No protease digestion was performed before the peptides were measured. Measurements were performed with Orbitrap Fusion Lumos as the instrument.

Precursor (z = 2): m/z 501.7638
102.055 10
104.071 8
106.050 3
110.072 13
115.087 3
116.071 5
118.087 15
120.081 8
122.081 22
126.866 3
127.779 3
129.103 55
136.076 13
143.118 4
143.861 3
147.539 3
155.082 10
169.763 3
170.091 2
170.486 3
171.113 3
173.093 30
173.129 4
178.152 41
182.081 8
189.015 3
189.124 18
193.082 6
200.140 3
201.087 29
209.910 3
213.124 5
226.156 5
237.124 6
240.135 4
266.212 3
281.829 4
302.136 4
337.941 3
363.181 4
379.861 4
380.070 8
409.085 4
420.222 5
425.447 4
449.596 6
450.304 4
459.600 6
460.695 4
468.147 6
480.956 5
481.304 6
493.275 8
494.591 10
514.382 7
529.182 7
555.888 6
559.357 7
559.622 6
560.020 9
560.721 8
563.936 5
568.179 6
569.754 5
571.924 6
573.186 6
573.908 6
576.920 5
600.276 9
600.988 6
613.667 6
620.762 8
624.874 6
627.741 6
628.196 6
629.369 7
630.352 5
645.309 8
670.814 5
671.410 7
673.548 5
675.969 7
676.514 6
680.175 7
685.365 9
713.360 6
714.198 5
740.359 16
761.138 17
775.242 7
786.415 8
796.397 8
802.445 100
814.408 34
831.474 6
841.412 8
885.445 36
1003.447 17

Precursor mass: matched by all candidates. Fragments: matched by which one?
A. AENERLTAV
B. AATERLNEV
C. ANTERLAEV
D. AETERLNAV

A, sequence AENERLTAV.

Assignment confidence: high
Matched peaks:
E immonium: 102.055
y1: 118.087
y2-H2O: 171.113
a2: 173.093
y2: 189.124
b2: 201.087
y5: 559.357
b5: 600.276
a6: 685.365
b6: 713.360
a7: 786.415
b7-H2O: 796.397
y7: 802.445
b7: 814.408
b8: 885.445